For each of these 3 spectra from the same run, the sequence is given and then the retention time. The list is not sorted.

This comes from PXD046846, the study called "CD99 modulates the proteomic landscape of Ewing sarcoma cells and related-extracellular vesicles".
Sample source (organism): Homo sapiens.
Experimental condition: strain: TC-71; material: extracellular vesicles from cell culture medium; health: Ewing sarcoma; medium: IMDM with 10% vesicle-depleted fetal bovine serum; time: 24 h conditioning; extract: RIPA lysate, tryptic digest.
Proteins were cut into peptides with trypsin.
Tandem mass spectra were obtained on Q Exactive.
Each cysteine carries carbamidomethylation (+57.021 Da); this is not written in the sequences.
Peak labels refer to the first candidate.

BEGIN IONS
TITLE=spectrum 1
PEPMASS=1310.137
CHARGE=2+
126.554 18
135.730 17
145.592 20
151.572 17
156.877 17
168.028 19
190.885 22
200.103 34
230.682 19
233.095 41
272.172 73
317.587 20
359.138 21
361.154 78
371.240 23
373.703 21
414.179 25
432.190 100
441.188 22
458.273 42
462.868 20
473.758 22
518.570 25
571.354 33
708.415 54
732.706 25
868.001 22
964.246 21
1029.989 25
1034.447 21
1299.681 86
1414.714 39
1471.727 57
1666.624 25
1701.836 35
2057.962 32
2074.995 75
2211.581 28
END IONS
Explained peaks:
y2 272.172
y3 371.240
y4 458.273
y5 571.354
y6 708.415
y11 1299.681
y12 1414.714
y13 1471.727
y18 2074.995
b2 233.095
b3 361.154
b4 432.190
y18-NH3 2057.962
b4-H2O 414.179
internal-QA 200.103
Best match: TMQALPYNTQGN[Deamidated]SNNYLHLSVPR
ID confidence: secure, 98%
RT: 36.0 min

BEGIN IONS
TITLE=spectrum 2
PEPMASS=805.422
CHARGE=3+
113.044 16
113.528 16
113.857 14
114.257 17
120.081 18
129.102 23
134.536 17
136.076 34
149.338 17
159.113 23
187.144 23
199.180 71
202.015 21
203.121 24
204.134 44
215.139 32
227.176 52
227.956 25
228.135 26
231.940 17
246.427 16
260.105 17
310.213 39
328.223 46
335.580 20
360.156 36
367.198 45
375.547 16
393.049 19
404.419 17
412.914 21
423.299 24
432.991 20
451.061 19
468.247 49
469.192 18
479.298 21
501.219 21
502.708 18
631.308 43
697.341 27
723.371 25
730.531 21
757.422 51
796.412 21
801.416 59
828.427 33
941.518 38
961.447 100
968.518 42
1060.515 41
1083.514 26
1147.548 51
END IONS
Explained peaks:
y2 204.134
y3 367.198
y4 468.247
y5 631.308
y7 801.416
y8 961.447
y9 1060.515
y10 1147.548
b2 227.176
b3 328.223
b8 941.518
y1-H2O 129.102
b3-H2O 310.213
b4-H2O 423.299
a2 199.180
internal-IT-CO 187.144
internal-IT 215.139
internal-VQ 228.135
internal-VC 260.105
internal-LEEE 501.219
imm(Y) 136.076
Best match: IITILEEEVQVSVCGLYTYGK
ID confidence: secure, 99%
RT: 52.3 min

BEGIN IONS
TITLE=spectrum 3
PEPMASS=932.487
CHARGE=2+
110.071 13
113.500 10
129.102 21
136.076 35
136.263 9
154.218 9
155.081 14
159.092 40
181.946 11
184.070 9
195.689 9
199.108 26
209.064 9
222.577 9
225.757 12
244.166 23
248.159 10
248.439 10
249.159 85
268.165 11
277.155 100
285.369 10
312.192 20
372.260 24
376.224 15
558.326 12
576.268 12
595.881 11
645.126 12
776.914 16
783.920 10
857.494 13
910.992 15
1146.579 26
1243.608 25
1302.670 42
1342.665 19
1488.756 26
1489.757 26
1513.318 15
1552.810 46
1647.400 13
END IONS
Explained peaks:
y2 244.166
y3 372.260
y5 558.326
y7 857.494
y10 1146.579
y12 1302.670
y13 1488.756
b2 277.155
b3 376.224
y1-H2O 129.102
a2 249.159
imm(Y) 136.076
imm(W) 159.092
y13 13C 1489.757
Best match: YLVWGVSSDLWGEKPK
ID confidence: secure, 99%
RT: 40.4 min